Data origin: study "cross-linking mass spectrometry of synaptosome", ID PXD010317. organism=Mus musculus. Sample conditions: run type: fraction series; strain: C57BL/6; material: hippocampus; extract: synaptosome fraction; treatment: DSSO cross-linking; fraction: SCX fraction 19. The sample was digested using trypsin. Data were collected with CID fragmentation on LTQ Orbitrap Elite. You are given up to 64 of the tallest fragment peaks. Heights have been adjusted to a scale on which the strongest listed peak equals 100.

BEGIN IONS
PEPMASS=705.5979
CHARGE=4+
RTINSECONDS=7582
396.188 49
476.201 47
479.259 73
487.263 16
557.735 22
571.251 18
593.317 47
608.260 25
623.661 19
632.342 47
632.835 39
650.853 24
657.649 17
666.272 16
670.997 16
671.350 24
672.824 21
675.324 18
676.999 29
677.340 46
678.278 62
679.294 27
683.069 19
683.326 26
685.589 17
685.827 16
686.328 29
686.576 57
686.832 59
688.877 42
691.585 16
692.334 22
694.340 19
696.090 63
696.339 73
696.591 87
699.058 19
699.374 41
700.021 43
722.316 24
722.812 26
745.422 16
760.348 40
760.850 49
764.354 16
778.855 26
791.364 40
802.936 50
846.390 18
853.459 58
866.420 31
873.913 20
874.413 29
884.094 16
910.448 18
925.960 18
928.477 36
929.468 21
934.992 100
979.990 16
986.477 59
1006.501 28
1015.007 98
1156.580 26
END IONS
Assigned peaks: 934.992 [y16(2+)], 1015.007 [y17(2+)], 678.278 [b5], 853.459 [y15(2+)], 802.936 [y14(2+)], 396.188 [b6(2+)], 632.342 [y11(2+)], 476.201 [b7(2+)], 688.877 [y12(2+)], 791.364 [b6], 676.999 [y17(3+)], 1006.501 [y17-NH3(2+)], 722.812 [b11(2+) 13C], 778.855 [b12(2+)], 608.260 [b9(2+)], 722.316 [b11(2+)], 557.735 [b8(2+)], 623.661 [y16(3+)], 745.422 [y13(2+)]
Sequence: RYDQDLC[Carbamidomethyl]YTDILFTEQERGVGIK
Confidence: 0.90
PTMs: carbamidomethylation on C7
Calculated monoisotopic mass: 2818.3596 Da
Matched intensity: 36%
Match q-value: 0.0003
Source protein: 116 kDa U5 small nuclear ribonucleoprotein component (Eftud2, O08810)
Position in protein: 159-181
Species: Mus musculus
Precursor neutral mass: 2818.362 Da
Order taken from the database: R1-D5, F13-K23